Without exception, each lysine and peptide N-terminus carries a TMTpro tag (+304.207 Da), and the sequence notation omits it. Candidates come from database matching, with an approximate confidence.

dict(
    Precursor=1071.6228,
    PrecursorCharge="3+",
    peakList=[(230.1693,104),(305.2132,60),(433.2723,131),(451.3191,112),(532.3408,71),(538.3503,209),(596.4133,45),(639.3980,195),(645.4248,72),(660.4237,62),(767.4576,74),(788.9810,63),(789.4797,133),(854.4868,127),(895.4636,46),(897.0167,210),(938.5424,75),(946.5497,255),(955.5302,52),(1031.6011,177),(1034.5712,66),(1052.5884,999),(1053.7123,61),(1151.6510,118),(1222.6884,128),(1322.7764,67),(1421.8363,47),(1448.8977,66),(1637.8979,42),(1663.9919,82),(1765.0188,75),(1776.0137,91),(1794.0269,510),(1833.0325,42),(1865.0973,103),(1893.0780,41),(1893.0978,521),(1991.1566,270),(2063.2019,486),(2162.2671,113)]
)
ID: QVLLKEEQSEVVAVPTSQTSK [0.99]
Error: -0.6 ppm
Explained intensity: 60%
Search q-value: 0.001
Protein: Titin (Ttn, A2ASS6)
Residues: 4002-4022
Order taken from the database: L4-E6
Assignments:
451.3191	y1
538.3503	y2
639.3980	y3
767.4576	y4
854.4868	y5
955.5302	y6
1052.5884	y7
1151.6510	y8
1222.6884	y9
433.2723	b1
532.3408	b2
645.4248	b3
660.4237	b6^2+
1448.8977	b7
788.9810	b8^2+
1663.9919	b9
897.0167	b10^2+
946.5497	b11^2+
1991.1566	b12
1031.6011	b13^2+
1034.5712	y7-H2O
1776.0137	b10-NH3
305.2132	intact tag

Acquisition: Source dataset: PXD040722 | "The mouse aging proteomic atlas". organism=Mus musculus. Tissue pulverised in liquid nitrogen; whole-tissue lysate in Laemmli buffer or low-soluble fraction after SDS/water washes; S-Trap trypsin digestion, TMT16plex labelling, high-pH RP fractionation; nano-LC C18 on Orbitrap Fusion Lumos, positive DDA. Experimental condition: strain: C57BL/6J; genotype: wild type; mixed in run: ages 6, 15, 24 and 30 months. Proteolysis: trypsin. The experiment used Orbitrap Fusion Lumos as its mass spectrometer.